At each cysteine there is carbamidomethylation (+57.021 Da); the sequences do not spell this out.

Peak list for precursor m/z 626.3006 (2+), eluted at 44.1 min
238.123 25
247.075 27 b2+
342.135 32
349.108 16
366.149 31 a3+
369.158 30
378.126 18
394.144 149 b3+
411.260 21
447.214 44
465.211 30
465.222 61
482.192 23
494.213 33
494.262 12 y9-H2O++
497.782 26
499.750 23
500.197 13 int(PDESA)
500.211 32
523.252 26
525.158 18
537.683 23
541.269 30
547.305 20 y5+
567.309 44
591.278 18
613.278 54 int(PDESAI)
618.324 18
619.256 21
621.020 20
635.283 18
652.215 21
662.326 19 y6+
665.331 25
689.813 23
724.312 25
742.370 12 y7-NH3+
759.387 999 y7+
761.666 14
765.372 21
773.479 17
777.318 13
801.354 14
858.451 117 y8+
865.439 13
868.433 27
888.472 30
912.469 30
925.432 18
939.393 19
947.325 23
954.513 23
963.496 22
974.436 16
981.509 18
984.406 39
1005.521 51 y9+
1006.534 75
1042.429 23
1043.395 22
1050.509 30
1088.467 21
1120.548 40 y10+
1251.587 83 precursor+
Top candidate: MDFVPDESAIK
Match confidence: very high, 99%
Modified residues: none
Monoisotopic mass: 1250.5853 Da
Backbone bonds with an ion: 6 of 10
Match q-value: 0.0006
Order taken from the database: E7-K11

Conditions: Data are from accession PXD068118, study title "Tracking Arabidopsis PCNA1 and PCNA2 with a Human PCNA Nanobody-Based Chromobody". The sample is from Arabidopsis thaliana. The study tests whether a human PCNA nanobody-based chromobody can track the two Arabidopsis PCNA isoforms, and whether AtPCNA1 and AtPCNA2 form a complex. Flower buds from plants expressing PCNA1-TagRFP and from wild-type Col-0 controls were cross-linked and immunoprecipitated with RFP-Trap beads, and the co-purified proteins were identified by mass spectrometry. Experimental condition: material: flower buds; treatment: pull-down with RFP-Trap; extract: formaldehyde cross-linked RFP-Trap immunoprecipitate. The proteins underwent trypsin digestion. Instrument = timsTOF Pro 2.